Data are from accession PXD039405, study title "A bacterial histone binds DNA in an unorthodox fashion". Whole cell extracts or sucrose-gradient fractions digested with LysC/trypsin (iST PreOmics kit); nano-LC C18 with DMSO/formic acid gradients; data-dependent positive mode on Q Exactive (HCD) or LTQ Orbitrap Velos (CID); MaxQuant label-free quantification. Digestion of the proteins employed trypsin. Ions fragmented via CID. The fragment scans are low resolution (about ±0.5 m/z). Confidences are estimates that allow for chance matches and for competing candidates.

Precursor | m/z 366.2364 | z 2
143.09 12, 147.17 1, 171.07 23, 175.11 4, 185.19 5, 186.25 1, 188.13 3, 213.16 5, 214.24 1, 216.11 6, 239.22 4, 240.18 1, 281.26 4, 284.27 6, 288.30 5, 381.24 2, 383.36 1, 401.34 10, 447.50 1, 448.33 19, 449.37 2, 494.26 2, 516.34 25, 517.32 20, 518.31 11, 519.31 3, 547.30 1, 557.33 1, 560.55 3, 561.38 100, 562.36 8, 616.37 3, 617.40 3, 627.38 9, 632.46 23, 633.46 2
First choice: VALVTTK [probable, 90%]
Mods: none
Mass error: -0.9 ppm
Cleavages seen: 5 of 6
Neutral mass: 730.458 Da
Fragment annotation: a2 at 143.09, y1 at 147.17, b2 at 171.07, y5 2+ at 281.26, b3 at 284.27, b4 at 383.36, y4 at 448.33, y4 13C at 449.37, y5 at 561.38, y5 13C at 562.36, y6 at 632.46, y6 13C at 633.46